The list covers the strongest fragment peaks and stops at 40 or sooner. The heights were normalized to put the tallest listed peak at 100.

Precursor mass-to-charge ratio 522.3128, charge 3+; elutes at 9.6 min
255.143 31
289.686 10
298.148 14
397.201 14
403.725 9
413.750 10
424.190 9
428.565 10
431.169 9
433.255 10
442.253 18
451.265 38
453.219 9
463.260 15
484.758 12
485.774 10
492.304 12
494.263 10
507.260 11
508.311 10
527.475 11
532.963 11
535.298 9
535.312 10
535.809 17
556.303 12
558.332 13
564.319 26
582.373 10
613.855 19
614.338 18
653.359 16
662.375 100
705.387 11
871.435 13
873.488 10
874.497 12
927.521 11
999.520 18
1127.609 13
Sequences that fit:
1. KLPVKKQEYPVVH, probability 99%
Formula: C74H121N19O18 | Precursor error: +1.8 ppm | Intensity explained: 48% | From protein: Bile salt-activated lipase (Cel, Q64285) | Residues: 291-303 | Taxon: Mus musculus | Observed mass: 1563.917 Da | Order not shown by the fragments: K1-L2, Q7-E8, P10-V11, V12-H13
Explained peaks:
y11++	662.375
y4+	451.265
y2+	255.143
y9++	564.319
y10++	613.855
y5+	614.338
y8+	999.520
y11-H2O++	653.359
y7+	871.435
y9+	1127.609
y4-H2O+	433.255

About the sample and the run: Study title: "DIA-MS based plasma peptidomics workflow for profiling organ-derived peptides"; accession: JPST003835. Sample organism: Mus musculus. Sample conditions: material: pancreas; extract: endogenous peptide extract. Which protease was used? None; the peptides were measured undigested. Instrument used: timsTOF HT.